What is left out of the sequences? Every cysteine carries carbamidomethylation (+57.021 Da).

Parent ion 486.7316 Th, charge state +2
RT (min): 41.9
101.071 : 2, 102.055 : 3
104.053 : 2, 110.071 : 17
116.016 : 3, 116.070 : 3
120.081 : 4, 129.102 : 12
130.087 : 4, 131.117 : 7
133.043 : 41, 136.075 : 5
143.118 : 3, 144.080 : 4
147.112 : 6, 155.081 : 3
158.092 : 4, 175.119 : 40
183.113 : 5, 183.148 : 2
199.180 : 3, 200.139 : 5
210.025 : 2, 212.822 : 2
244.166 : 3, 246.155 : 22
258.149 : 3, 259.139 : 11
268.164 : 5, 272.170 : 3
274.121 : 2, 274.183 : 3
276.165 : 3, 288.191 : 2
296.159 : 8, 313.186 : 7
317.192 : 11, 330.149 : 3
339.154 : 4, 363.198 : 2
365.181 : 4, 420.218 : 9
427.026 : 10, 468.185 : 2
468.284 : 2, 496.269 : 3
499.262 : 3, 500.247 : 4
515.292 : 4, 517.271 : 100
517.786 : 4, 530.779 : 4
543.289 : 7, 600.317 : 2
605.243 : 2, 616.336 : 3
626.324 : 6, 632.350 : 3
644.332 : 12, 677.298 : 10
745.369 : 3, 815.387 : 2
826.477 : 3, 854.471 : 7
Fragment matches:
175.119 y1
276.165 y2
363.198 y3
420.218 y4
517.271 y5
259.139 y5++
677.298 y6
339.154 y6++
296.159 b3
158.092 y1-NH3
499.262 y5-H2O
500.247 y5-NH3
330.149 y6-H2O++
155.081 a2
268.164 a3
274.121 LC internal
101.071 imm. Q
133.043 imm. C(cam)
Ranking:
1. (-17.03)-QALCPGSTR | 0.99
Error: -0.8 ppm; Matched intensity: 52%; Cleavages seen: 6 of 8; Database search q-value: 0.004; Neutral mass: 971.449 Da

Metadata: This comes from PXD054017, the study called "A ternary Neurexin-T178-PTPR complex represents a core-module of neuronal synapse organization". The study's record names Mus musculus and Rattus norvegicus. Recorded for this sample: material: brain membrane fraction; treatment: none (input membranes); method: Q Exactive HF-X, HCD top25. Enzyme: trypsin. Tandem mass spectra were obtained by HCD.